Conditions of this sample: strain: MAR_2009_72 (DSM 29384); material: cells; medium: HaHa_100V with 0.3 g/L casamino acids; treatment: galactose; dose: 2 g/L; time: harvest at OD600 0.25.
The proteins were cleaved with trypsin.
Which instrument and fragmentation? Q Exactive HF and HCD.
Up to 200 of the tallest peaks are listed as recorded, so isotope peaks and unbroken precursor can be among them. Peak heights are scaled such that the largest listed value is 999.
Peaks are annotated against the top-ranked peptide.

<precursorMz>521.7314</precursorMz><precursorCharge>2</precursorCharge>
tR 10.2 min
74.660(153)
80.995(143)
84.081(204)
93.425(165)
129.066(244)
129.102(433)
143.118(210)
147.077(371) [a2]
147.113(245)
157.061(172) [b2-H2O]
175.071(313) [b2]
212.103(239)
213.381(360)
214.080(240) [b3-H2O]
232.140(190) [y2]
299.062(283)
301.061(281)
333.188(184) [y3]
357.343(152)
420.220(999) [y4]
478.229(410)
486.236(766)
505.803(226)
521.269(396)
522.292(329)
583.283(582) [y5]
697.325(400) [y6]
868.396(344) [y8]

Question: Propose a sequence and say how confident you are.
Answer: SSGNNYSTGR (99%)